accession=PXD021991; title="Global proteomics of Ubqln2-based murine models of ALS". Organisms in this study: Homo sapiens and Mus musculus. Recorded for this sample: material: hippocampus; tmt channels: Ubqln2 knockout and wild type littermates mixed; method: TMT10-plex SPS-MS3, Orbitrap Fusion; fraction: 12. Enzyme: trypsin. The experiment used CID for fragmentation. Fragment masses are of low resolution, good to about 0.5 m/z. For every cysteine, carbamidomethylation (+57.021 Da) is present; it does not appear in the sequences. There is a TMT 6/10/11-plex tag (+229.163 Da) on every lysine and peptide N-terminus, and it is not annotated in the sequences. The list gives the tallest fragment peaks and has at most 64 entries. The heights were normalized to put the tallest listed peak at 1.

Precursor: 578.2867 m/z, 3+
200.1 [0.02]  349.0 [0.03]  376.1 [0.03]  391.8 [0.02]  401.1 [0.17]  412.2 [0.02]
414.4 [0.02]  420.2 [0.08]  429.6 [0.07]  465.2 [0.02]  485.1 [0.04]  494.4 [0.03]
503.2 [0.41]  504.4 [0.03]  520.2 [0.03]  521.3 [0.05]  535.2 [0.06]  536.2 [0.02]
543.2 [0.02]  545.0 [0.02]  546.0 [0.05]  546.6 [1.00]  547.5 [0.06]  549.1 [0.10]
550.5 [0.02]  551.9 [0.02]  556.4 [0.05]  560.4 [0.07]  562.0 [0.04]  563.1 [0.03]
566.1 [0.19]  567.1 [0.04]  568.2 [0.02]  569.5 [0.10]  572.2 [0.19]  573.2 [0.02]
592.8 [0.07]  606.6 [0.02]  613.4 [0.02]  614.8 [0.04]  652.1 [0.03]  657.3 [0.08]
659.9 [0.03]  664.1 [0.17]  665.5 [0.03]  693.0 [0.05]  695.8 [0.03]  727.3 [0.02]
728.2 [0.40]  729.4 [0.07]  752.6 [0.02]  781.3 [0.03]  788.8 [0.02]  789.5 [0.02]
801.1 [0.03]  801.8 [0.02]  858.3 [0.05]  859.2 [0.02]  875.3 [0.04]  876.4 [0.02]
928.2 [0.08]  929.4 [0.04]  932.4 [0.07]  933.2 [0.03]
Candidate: LAAAGDFGHDEASSR
Confidence: near certain
Molecular formula: C70[13C]4H114N21[15N]O26; Precursor error: +0.2 ppm; Explained intensity: 44%; Bonds covered: 10 of 14; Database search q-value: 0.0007; Order not shown by the fragments: A12-R15
Explained peaks:
200.1 [0.02] [?]  349.0 [0.03] [?]  376.1 [0.03] [?]  391.8 [0.02] [?]  401.1 [0.17] [y7²⁺]  412.2 [0.02] [?]
414.4 [0.02] [?]  420.2 [0.08] [y4]  429.6 [0.07] [?]  465.2 [0.02] [?]  485.1 [0.04] [b3]  494.4 [0.03] [?]
503.2 [0.41] [y9²⁺]  504.4 [0.03] [?]  520.2 [0.03] [?]  521.3 [0.05] [?]  535.2 [0.06] [b9²⁺]  536.2 [0.02] [?]
543.2 [0.02] [?]  545.0 [0.02] [?]  546.0 [0.05] [?]  546.6 [1.00] [?]  547.5 [0.06] [?]  549.1 [0.10] [y5]
550.5 [0.02] [?]  551.9 [0.02] [?]  556.4 [0.05] [b4]  560.4 [0.07] [?]  562.0 [0.04] [?]  563.1 [0.03] [?]
566.1 [0.19] [?]  567.1 [0.04] [?]  568.2 [0.02] [?]  569.5 [0.10] [?]  572.2 [0.19] [precursor-H2O³⁺]  573.2 [0.02] [?]
592.8 [0.07] [b10²⁺]  606.6 [0.02] [?]  613.4 [0.02] [b5]  614.8 [0.04] [?]  652.1 [0.03] [?]  657.3 [0.08] [b11²⁺]
659.9 [0.03] [?]  664.1 [0.17] [y6]  665.5 [0.03] [?]  693.0 [0.05] [?]  695.8 [0.03] [y14²⁺]  727.3 [0.02] [?]
728.2 [0.40] [b6]  729.4 [0.07] [?]  752.6 [0.02] [?]  781.3 [0.03] [?]  788.8 [0.02] [?]  789.5 [0.02] [?]
801.1 [0.03] [?]  801.8 [0.02] [?]  858.3 [0.05] [y8]  859.2 [0.02] [y8 iso1]  875.3 [0.04] [b7]  876.4 [0.02] [b7 iso1]
928.2 [0.08] [?]  929.4 [0.04] [?]  932.4 [0.07] [b8]  933.2 [0.03] [b8 iso1]